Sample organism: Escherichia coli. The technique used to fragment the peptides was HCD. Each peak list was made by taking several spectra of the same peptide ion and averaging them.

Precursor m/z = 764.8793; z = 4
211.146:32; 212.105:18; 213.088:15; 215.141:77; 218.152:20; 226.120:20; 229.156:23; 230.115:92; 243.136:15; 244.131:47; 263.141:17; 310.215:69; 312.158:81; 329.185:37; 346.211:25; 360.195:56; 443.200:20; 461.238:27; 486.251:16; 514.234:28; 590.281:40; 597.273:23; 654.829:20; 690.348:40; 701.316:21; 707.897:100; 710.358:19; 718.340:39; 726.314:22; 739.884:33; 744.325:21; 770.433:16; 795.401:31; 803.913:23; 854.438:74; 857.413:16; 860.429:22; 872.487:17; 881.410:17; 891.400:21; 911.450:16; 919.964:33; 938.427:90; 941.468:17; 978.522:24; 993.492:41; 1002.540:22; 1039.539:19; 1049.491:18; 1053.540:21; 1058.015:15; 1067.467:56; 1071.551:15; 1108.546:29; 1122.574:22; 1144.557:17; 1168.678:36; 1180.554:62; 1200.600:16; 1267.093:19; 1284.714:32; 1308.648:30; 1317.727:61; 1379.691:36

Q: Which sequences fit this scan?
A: {"LTIPVDMATEFMTQVAKLEGYQEDQAK": 0.99}

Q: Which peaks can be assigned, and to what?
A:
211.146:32 int IP; 212.105:18 int TQ-H2O; 213.088:15 ?; 215.141:77 b2; 218.152:20 y2; 226.120:20 ?; 229.156:23 ?; 230.115:92 int TQ; 243.136:15 int LE; 244.131:47 ?; 263.141:17 ?; 310.215:69 b3-H2O; 312.158:81 int PVD; 329.185:37 y3-NH3; 346.211:25 y3; 360.195:56 ?; 443.200:20 int PVDM; 461.238:27 y4; 486.251:16 ?; 514.234:28 int PVDMA; 590.281:40 y5; 597.273:23 ?; 654.829:20 y11²⁺; 690.348:40 y12²⁺; 701.316:21 y6-NH3; 707.897:100 ?; 710.358:19 ?; 718.340:39 y6; 726.314:22 ?; 739.884:33 y13²⁺; 744.325:21 ?; 770.433:16 ?; 795.401:31 y14-NH3²⁺; 803.913:23 y14²⁺; 854.438:74 y15²⁺; 857.413:16 ?; 860.429:22 ?; 872.487:17 ?; 881.410:17 y7; 891.400:21 ?; 911.450:16 y16-NH3²⁺; 919.964:33 y16²⁺; 938.427:90 y8; 941.468:17 ?; 978.522:24 ?; 993.492:41 y17²⁺; 1002.540:22 ?; 1039.539:19 ?; 1049.491:18 ?; 1053.540:21 b10-H2O; 1058.015:15 y18²⁺; 1067.467:56 y9; 1071.551:15 b10; 1108.546:29 y19²⁺; 1122.574:22 ?; 1144.557:17 ?; 1168.678:36 ?; 1180.554:62 y10; 1200.600:16 b11-H2O; 1267.093:19 y22²⁺; 1284.714:32 ?; 1308.648:30 y11; 1317.727:61 ?; 1379.691:36 y12

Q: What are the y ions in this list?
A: y2, y3, y4, y5, y6, y7, y8, y9, y10, y11, y12, y13, y14, y15, y16, y17, y18, y19 and y22.

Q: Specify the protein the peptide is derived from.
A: Protein YdgA (ydgA, P77804), residues 406 to 432.

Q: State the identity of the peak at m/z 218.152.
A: The m/z 218.152 peak is y2, meaning the last 2 residues (AK), charge 1+.

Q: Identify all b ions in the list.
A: b2 and b10.